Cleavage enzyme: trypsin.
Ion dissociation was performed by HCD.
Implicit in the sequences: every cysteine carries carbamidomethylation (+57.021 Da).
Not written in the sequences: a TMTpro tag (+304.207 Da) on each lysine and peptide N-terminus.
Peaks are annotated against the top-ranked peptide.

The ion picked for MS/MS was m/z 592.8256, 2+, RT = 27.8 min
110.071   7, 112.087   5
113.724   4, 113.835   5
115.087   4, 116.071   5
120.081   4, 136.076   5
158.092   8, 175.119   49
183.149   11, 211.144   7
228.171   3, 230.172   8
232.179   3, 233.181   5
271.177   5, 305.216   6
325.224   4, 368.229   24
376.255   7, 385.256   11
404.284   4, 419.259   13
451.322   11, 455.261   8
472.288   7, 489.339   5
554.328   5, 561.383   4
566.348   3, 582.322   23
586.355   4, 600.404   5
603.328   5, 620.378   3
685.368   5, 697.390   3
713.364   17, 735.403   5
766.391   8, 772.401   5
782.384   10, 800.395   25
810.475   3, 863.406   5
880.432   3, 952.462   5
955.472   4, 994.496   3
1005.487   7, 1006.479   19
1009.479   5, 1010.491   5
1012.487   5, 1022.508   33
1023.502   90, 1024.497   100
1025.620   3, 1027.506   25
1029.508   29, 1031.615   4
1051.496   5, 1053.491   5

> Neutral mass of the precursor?
1183.637 Da, calculated as (m/z − 1.00728) × 2.

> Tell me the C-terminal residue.
Arginine (R)

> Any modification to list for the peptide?
None.

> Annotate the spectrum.
175.119 -> y1+ | 385.256 -> y3+ | 472.288 -> y4+ | 603.328 -> y5+ | 766.391 -> y6+ | 419.259 -> b1+ | 582.322 -> b2+ | 713.364 -> b3+ | 800.395 -> b4+ | 158.092 -> y1-NH3+ | 271.177 -> y2-NH3+ | 368.229 -> y3-NH3+ | 455.261 -> y4-NH3+ | 782.384 -> b4-H2O+ | 554.328 -> a2+ | 685.368 -> a3+ | 772.401 -> a4+ | 112.087 -> imm. R-NH3 | 136.076 -> imm. Y | 305.216 -> whole tag

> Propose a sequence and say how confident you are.
- NYMSPLR (prob. 0.99)